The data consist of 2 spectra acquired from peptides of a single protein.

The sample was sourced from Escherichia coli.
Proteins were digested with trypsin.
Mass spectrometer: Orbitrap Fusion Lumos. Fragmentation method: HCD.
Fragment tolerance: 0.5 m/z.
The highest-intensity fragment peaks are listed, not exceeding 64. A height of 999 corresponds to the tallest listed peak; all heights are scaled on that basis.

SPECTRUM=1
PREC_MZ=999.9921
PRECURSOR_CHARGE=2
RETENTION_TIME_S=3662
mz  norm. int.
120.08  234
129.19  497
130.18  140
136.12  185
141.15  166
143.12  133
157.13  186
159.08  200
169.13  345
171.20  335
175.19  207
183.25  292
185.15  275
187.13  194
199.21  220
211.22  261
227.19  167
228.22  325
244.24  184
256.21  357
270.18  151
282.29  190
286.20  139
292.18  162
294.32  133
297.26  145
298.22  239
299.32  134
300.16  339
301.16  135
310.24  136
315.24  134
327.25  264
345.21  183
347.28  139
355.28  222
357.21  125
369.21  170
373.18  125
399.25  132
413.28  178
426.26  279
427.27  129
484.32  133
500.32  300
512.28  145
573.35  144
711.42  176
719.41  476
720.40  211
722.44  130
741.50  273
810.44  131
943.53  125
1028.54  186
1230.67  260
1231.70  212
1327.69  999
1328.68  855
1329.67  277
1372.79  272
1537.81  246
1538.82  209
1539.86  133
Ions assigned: 175.19 -> y1, 711.42 -> y7, 810.44 -> y8, 1028.54 -> y10, 1230.67 -> y12, 1327.69 -> y13, 1537.81 -> y15, 171.20 -> b2, 228.22 -> b3, 1538.82 -> b15, 157.13 -> y1-H2O, 286.20 -> y3-NH3, 373.18 -> y4-NH3, 211.22 -> b3-NH3, 357.21 -> b4-H2O, 143.12 -> a2, 347.28 -> a4, 741.50 -> a8, 120.08 -> imm. F, 136.12 -> imm. Y, 1231.70 -> y12 isotope, 1328.68 -> y13 isotope, 1539.86 -> b15 isotope
Proposed peptide: VAGFSPIPAMSMVSYASGAR
Certainty: 0.98
Other candidates: none

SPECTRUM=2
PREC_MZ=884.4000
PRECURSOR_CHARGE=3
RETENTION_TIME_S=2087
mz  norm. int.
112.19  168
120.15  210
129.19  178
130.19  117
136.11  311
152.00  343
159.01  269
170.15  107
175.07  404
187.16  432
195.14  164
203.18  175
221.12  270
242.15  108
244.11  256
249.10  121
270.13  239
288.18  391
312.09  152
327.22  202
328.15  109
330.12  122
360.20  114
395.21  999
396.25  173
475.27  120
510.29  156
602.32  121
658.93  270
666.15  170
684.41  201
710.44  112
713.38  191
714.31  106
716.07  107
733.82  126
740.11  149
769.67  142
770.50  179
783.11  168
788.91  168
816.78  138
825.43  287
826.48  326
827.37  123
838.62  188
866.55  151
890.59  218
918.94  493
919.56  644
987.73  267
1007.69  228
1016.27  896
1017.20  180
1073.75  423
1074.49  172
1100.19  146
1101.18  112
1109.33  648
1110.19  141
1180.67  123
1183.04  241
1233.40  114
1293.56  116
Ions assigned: 175.07 -> y1, 395.21 -> y3, 510.29 -> y4, 825.43 -> y6, 713.38 -> y11++, 826.48 -> y13++, 890.59 -> y14++, 918.94 -> y15++, 987.73 -> y16++, 658.93 -> y16+++, 1016.27 -> y17++, 1073.75 -> y18++, 716.07 -> y18+++, 1109.33 -> y19++, 788.91 -> y20+++, 1233.40 -> y21++, 187.16 -> b2, 288.18 -> b3, 1100.19 -> y19-H2O++, 270.13 -> b3-H2O, 120.15 -> imm. F, 136.11 -> imm. Y, 396.25 -> y3 isotope
Proposed peptide: GETFADGHGQLLNTNRDWEDGYR
Certainty: 0.99
Other candidates: none

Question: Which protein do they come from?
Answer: Respiratory nitrate reductase 1 alpha chain (narG, P09152).

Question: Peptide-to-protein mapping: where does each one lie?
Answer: GETFADGHGQLLNTNRDWEDGYR (15-37), VAGFSPIPAMSMVSYASGAR (186-205).

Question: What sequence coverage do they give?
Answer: They cover 43 of 1247 residues (3%).